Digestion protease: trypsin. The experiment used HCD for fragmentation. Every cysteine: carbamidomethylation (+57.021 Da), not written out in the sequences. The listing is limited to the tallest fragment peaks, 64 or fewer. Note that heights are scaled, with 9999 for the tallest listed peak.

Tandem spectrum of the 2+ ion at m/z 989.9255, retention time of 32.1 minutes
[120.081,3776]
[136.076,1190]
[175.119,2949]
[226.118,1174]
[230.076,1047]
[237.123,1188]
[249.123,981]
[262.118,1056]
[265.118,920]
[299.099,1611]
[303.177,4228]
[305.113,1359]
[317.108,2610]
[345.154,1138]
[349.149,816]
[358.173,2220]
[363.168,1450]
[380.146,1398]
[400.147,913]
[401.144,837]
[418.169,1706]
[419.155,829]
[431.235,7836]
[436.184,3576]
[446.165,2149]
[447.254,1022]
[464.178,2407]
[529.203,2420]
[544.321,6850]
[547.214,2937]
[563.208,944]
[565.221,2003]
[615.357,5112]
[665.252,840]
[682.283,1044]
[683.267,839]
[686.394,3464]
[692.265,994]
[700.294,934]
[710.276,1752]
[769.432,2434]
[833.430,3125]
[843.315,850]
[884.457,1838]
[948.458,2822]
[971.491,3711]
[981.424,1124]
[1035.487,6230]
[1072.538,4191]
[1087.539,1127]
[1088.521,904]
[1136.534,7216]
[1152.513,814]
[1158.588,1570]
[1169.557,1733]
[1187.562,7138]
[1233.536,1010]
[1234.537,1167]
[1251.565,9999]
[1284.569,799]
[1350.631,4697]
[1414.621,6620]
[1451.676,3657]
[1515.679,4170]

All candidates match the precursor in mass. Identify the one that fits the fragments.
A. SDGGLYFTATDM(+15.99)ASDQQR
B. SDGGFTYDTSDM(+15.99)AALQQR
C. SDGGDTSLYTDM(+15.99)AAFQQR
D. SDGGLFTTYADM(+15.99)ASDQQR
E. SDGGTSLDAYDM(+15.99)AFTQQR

B. The counts of b and y ions that match are 4 for A, 17 for B, 4 for C, 4 for D and 4 for E.

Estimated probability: 99%
Assignments: 120.081 = imm F | 136.076 = imm Y | 175.119 = y1 | 230.076 = int. DGG | 237.123 = int. TY-CO | 249.123 = int. FT | 262.118 = int. GGF | 265.118 = int. TY | 299.099 = b4-H2O | 303.177 = y2 | 317.108 = b4 | 363.168 = int. GGFT | 380.146 = int. TYD | 431.235 = y3 | 436.184 = a5 | 446.165 = b5-H2O | 464.178 = b5 | 544.321 = y4 | 547.214 = b6-H2O | 565.221 = b6 | 615.357 = y5 | 686.394 = y6 | 710.276 = b7-H2O | 769.432 = y7-CH4SO | 833.430 = y7 | 843.315 = b8 | 884.457 = y8-CH4SO | 948.458 = y8 | 971.491 = y9-CH4SO | 1035.487 = y9 | 1072.538 = y10-CH4SO | 1136.534 = y10 | 1187.562 = y11-CH4SO | 1234.537 = y11-NH3 | 1251.565 = y11 | 1350.631 = y12-CH4SO | 1414.621 = y12 | 1451.676 = y13-CH4SO | 1515.679 = y13